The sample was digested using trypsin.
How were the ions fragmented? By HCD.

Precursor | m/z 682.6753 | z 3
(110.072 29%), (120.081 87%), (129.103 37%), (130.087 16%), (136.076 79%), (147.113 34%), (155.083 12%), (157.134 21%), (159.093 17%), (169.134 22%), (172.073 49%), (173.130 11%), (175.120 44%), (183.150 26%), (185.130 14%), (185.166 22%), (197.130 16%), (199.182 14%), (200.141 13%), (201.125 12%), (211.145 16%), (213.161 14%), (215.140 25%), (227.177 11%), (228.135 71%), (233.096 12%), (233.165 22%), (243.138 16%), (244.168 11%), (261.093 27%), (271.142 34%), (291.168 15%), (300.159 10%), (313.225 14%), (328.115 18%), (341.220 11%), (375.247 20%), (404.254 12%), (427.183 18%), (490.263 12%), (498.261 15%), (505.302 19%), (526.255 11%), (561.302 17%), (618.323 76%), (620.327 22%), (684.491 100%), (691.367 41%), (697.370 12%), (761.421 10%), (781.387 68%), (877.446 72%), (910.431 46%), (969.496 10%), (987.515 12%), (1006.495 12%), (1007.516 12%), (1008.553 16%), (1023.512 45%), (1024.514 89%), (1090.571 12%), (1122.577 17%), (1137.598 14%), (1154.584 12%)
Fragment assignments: 175.120 -> y1 +R; 490.263 -> y4 +DSL; 561.302 -> y5 +A; 618.323 -> y6 +G; 781.387 -> y7 +Y; 910.431 -> y8 +E; 1122.577 -> y10 +VL; 172.073 -> b2 +GN; 271.142 -> b3 +V; 1023.512 -> b10; 1006.495 -> b10-17; 328.115 -> internal-PDD; 427.183 -> internal-PDDV; 526.255 -> internal-PDDVV; 136.076 -> immonium Y
ID: GNVINPDDVVLEYGADSLR, 99%
Formula: C88H140N24O32
Calculated mass: 2045.0065 Da
Error: -1.2 ppm
Matched intensity: 32%
Backbone bonds with an ion: 10 of 18
Order not fixed by the main ion series: G1-N2, I4-V9, D16-L18
Likely also present: GGIIFWADTLGSK, 2+, precursor 682.86. Ions: 147.113 -> y1; 228.135 -> b3; 291.168 -> y3; 341.220 -> b4; 404.254 -> y4; 505.302 -> y5; 620.327 -> y6; 691.367 -> y7; 877.446 -> y8; 1024.514 -> y9; 1137.598 -> y10